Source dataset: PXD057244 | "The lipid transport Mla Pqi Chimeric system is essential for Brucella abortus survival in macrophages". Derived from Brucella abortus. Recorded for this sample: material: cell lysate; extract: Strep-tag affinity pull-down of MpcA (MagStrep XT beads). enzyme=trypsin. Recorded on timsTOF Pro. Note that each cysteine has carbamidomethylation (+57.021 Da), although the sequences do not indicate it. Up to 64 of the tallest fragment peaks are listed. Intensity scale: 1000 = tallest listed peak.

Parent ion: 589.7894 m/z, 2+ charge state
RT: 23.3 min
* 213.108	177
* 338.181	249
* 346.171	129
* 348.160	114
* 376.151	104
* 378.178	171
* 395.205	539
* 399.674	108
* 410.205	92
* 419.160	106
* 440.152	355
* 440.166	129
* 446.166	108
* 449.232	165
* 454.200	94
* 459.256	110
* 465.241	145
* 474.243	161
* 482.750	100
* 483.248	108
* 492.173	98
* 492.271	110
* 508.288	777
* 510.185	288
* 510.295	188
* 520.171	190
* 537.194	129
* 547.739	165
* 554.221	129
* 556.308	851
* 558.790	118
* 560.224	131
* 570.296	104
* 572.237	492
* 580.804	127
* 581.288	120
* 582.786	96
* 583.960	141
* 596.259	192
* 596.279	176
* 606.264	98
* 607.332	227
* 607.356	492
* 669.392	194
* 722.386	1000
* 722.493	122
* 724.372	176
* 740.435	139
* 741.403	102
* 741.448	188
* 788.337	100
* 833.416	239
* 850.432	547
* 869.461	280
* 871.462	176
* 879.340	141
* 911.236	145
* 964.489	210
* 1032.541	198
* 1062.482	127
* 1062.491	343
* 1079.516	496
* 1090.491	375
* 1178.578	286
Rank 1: VDNQDVLGYR [90%]
Formula: C50H79N15O18
Precursor mass error: -7.2 ppm
Explained intensity: 43%
Backbone bonds with an ion: 8 of 9
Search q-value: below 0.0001
Organism: Brucella abortus
Order not fixed by the main ion series: Y9-R10
Ion assignments:
* 213.108	177 "unassigned"
* 338.181	249 "y2"
* 346.171	129 "unassigned"
* 348.160	114 "unassigned"
* 376.151	104 "unassigned"
* 378.178	171 "y3-NH3"
* 395.205	539 "y3"
* 399.674	108 "unassigned"
* 410.205	92 "unassigned"
* 419.160	106 "unassigned"
* 440.152	355 "unassigned"
* 440.166	129 "unassigned"
* 446.166	108 "unassigned"
* 449.232	165 "unassigned"
* 454.200	94 "unassigned"
* 459.256	110 "unassigned"
* 465.241	145 "unassigned"
* 474.243	161 "unassigned"
* 482.750	100 "y8²⁺"
* 483.248	108 "y8²⁺ 13C"
* 492.173	98 "unassigned"
* 492.271	110 "unassigned"
* 508.288	777 "y4"
* 510.185	288 "unassigned"
* 510.295	188 "unassigned"
* 520.171	190 "unassigned"
* 537.194	129 "unassigned"
* 547.739	165 "unassigned"
* 554.221	129 "b5-H2O"
* 556.308	851 "unassigned"
* 558.790	118 "unassigned"
* 560.224	131 "unassigned"
* 570.296	104 "unassigned"
* 572.237	492 "b5"
* 580.804	127 "unassigned"
* 581.288	120 "p-NH3²⁺"
* 582.786	96 "unassigned"
* 583.960	141 "unassigned"
* 596.259	192 "unassigned"
* 596.279	176 "unassigned"
* 606.264	98 "unassigned"
* 607.332	227 "unassigned"
* 607.356	492 "y5"
* 669.392	194 "unassigned"
* 722.386	1000 "y6"
* 722.493	122 "unassigned"
* 724.372	176 "unassigned"
* 740.435	139 "unassigned"
* 741.403	102 "unassigned"
* 741.448	188 "unassigned"
* 788.337	100 "unassigned"
* 833.416	239 "y7-NH3"
* 850.432	547 "y7"
* 869.461	280 "unassigned"
* 871.462	176 "unassigned"
* 879.340	141 "unassigned"
* 911.236	145 "unassigned"
* 964.489	210 "y8"
* 1032.541	198 "unassigned"
* 1062.482	127 "y9-NH3"
* 1062.491	343 "unassigned"
* 1079.516	496 "y9"
* 1090.491	375 "unassigned"
* 1178.578	286 "p"
Likely co-fragmented peptide: M[+15.9949]YEALPTGPGK/2 at m/z 590.29, with b3 (440.152), y5 (459.256), y6 (556.308), y7 (669.392), y8 (740.435), y10 (1032.541)